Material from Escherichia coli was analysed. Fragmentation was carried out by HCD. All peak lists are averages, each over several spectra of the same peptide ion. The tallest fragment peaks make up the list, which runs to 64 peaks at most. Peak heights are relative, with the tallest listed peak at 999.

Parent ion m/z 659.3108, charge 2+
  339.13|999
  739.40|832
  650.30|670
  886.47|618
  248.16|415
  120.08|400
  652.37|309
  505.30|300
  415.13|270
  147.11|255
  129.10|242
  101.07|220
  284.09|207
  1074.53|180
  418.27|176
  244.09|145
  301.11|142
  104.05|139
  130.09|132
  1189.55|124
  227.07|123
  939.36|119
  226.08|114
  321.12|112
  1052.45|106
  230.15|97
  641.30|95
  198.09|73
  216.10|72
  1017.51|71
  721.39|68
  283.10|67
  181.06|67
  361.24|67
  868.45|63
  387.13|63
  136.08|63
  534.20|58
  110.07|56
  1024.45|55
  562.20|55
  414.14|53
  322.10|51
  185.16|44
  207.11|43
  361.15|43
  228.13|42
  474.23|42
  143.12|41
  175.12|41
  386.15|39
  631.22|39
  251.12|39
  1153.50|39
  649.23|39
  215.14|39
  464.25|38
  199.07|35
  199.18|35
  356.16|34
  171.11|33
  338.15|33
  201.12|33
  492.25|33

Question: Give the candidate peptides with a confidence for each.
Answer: QN[Deamidated]GMFSFSGLTK
Match confidence: near certain
Other contenders: nothing close

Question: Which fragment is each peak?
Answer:
y7: 739.40
prec-H2O++: 650.30
y8: 886.47
y2: 248.16
imm. F: 120.08
y6: 652.37
y5: 505.30
b4-NH3: 415.13
y1: 147.11
y1-H2O: 129.10
a1: 101.07
b3-NH3: 284.09
y10: 1074.53
y4: 418.27
b2: 244.09
b3: 301.11
imm. M: 104.05
y1-NH3: 130.09
y11: 1189.55
b2-NH3: 227.07
b9-H2O: 939.36
b2-H2O: 226.08
b10-H2O: 1052.45
y2-H2O: 230.15
a2: 216.10
y9: 1017.51
y7-H2O: 721.39
b3-H2O: 283.10
y3: 361.24
y8-H2O: 868.45
b5-NH3: 562.20
b4-H2O: 414.14
internal-GL-CO: 143.12
b11-H2O: 1153.50
b6-NH3: 649.23
internal-LT: 215.14
internal-GL: 171.11

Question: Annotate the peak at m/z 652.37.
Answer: m/z: 652.37 | Ion: y6 | Description: the last 6 residues (FSGLTK), charge 1+

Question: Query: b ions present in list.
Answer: b2 and b3.

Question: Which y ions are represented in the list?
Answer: y1, y2, y3, y4, y5, y6, y7, y8, y9, y10 and y11.

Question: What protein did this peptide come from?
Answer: Aspartate aminotransferase (aspC, P00509), residues 344 to 355.